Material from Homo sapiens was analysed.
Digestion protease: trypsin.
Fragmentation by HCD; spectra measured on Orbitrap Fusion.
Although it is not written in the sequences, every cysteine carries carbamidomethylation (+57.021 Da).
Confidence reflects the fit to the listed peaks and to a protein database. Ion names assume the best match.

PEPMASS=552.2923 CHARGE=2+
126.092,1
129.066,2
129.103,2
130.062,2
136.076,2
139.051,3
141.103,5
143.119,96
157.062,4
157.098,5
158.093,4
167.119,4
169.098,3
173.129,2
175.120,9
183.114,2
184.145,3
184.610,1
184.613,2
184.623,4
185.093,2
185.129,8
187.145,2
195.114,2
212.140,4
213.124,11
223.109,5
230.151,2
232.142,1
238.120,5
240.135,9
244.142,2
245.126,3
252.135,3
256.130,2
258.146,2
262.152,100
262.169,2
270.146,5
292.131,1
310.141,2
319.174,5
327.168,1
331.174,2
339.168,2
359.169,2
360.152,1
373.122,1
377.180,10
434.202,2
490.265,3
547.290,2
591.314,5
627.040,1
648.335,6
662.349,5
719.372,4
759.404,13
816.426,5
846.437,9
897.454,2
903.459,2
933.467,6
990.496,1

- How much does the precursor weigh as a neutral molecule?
  Neutral mass = 2 × (m/z − 1.00728) = 1102.570 Da.

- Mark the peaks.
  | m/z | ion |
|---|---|
| 175.120 | y1 |
| 262.152 | y2 |
| 377.180 | y3 |
| 490.265 | y4 |
| 846.437 | y7 |
| 258.146 | b2 |
| 158.093 | y1-NH3 |
| 244.142 | y2-H2O |
| 245.126 | y2-NH3 |
| 359.169 | y3-H2O |
| 360.152 | y3-NH3 |
| 240.135 | b2-H2O |
| 230.151 | a2 |

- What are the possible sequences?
  KELENLDSR
Est. probability: 0.99

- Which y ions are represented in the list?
  y1, y2, y3, y4 and y7.

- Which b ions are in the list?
  b2.